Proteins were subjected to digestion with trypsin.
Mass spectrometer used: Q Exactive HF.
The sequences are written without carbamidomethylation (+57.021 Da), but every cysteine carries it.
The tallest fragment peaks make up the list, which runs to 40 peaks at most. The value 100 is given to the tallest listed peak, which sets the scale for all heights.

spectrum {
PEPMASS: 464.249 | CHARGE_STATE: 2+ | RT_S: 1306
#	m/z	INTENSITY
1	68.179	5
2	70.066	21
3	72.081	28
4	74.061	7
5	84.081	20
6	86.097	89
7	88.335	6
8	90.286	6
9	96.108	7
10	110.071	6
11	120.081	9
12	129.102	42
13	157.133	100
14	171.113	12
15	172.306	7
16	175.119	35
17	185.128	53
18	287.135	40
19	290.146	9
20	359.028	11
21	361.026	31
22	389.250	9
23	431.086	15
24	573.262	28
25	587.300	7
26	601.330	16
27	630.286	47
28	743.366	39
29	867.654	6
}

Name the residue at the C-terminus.
Arginine, written R.

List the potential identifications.
1. AILGPGEDR (prob. 0.99)

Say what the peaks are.
70.066 = immonium P; 86.097 = immonium L/I; 157.133 = a2; 171.113 = LG internal; 175.119 = y1; 185.128 = b2; 287.135 = y5++; 290.146 = y2; 573.262 = y5; 630.286 = y6; 743.366 = y7

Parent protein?
PCI domain-containing protein (ASPBRDRAFT_190948, A0A1L9V1I8), residues 280 to 288.

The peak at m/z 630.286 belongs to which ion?
The peak at m/z 630.286 is y6: the last 6 residues (GPGEDR), charge 1+.